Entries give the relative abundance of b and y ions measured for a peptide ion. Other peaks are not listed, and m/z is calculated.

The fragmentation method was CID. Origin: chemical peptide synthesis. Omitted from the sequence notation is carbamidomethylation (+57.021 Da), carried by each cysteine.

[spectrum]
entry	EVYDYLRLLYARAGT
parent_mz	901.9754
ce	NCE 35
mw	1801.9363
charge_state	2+
mass	Relative	Ion
376.208	1	y7++
392.182	6	b3
404.225	11	y4
470.232	2	b7++
475.262	28	y5
507.209	12	b4
510.801	8	y9++
567.343	14	y10++
583.316	3	b9++
638.326	90	y6
648.875	999	y11++
670.272	13	b5
700.366	6	b11++
706.388	49	y12++
751.410	75	y7
778.417	159	b12++
783.356	38	b6
787.920	33	y13++
813.936	21	b13++
837.454	251	y14++
842.446	231	b14++
864.494	121	y8
939.457	42	b7
1020.595	5	y9
1052.541	17	b8
1133.679	3	y10
1165.625	84	b9
1296.742	2	y11
1328.688	46	b10
1399.726	34	b11
1411.769	2	y12
1574.833	1	y13
1683.885	1	b14

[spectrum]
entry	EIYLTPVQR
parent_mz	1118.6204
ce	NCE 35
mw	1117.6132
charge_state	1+
mass	Relative	Ion
402.246	6	y3
406.197	61	b3
499.299	318	y4
519.281	27	b4
600.346	64	y5
620.329	49	b5
713.430	60	y6
717.382	9	b6
816.450	21	b7
876.494	77	y7
944.509	38	b8
989.578	999	y8

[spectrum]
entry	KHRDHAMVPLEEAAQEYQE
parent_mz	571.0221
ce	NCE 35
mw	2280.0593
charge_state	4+
mass	Relative	Ion
179.768	2	b4+++
225.454	8	b5+++
249.133	6	b6+++
266.161	3	b2
269.148	8	b4++
276.119	52	y2
292.813	12	b7+++
337.678	7	b5++
358.187	37	b9+++
373.196	10	b6++
422.262	62	b3
439.182	260	y3
481.910	177	b12+++
488.251	108	b8++
505.589	437	b13+++
529.268	999	b14+++
536.777	401	b9++
571.955	3	b15+++
593.319	194	b10++
614.969	323	b16+++
657.840	287	b11++
669.323	559	b17+++
672.642	22	y17+++
696.284	280	y5
718.329	94	y18+++
722.362	558	b12++
745.385	26	b6
757.880	269	b13++
767.321	200	y6
793.399	181	b14++
838.358	57	y7
857.428	40	b15++
876.426	3	b7
921.949	149	b16++
930.409	7	y16++
967.400	26	y8
975.494	17	b8
1003.481	33	b17++
1008.460	1	y17++
1067.510	2	b18++
1072.547	1	b9
1076.990	1	y18++
1096.443	2	y9
1185.631	2	b10
1209.527	4	y10
1314.674	1	b11

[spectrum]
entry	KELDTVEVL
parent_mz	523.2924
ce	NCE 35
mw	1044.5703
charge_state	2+
mass	Relative	Ion
231.170	26	y2
258.145	39	b2
294.155	1	b5++
360.213	91	y3
371.229	109	b3
408.211	100	b7++
457.745	999	b8++
459.281	56	y4
486.256	272	b4
560.329	67	y5
587.304	45	b5
675.356	32	y6
686.372	229	b6
788.440	14	y7
815.415	63	b7
914.483	740	b8
917.483	90	y8

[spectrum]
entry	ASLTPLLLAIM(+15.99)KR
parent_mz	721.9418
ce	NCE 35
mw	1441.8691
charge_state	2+
mass	Relative	Ion
272.160	15	b3
303.214	28	y2
373.208	158	b4
374.231	30	y6++
430.773	26	y7++
450.249	81	y3
470.261	11	b5
487.315	13	y8++
535.841	936	y9++
563.333	164	y4
583.345	31	b6
586.365	219	y10++
634.370	373	y5
642.907	156	y11++
686.423	47	y12++
696.429	69	b7
747.455	353	y6
809.513	41	b8
860.539	189	y7
880.550	31	b9
973.623	67	y8
993.634	22	b10
1070.675	999	y9
1140.670	11	b11
1171.723	67	y10
1268.765	12	b12
1284.807	7	y11

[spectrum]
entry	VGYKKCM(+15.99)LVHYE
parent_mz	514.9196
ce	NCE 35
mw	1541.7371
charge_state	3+
mass	Relative	Ion
148.060	11	y1
157.097	10	b2
274.129	1	y4++
288.679	2	b5++
311.124	246	y2
320.160	10	b3
368.694	15	b6++
404.189	5	y6++
448.183	60	y3
448.255	60	b4
547.251	22	y4
548.252	106	y8++
548.288	106	b9++
576.350	27	b5
612.299	72	y9++
616.818	999	b10++
660.335	27	y5
693.831	254	y10++
698.349	217	b11++
722.342	615	y11++
736.381	4	b6
807.371	11	y6
883.416	5	b7
967.401	10	y7
996.501	14	b8
1095.496	18	y8
1095.569	18	b9
1232.628	1	b10